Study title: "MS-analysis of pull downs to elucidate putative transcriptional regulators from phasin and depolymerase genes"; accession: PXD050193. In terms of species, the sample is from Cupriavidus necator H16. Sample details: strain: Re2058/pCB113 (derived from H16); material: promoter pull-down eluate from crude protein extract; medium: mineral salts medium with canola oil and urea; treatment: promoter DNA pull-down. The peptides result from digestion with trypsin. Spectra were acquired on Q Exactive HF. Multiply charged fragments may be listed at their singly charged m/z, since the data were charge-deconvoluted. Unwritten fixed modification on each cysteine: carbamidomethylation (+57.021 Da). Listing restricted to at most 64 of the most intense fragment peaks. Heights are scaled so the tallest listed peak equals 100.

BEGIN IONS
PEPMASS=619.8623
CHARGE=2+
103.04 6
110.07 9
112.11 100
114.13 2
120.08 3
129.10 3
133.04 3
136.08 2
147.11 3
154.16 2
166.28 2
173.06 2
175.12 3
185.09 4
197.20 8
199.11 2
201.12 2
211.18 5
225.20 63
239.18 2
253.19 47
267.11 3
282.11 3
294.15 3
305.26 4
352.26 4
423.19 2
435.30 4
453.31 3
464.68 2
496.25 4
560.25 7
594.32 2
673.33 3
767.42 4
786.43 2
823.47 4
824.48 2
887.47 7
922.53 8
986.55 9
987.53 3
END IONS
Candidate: (+26.02)-ILVTLLHEM(+15.99)K - very likely, 85%
Calculated mass: 1237.7104 Da
Cleavages seen: 8 of 9
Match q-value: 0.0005
Protein match: Acetyl-CoA acetyltransferase (phaA, P14611)
Residues: 358-367
Species: Cupriavidus necator
Peaks accounted for: 112.11 is a1+, 225.20 is a2+, 253.19 is b2+, 110.07 is imm H, 986.55 is y8+, 922.53 is y8-CH4SO+, 560.25 is y4+, 887.47 is y7+, 496.25 is y4-CH4SO+, 823.47 is y7-CH4SO+, 435.30 is b4-H2O+, 352.26 is b3+, 129.10 is y1-H2O+, 294.15 is y2+, 453.31 is b4+, 267.11 is HE internal, 147.11 is y1+, 673.33 is y5+, 201.12 is VT internal, 423.19 is y3+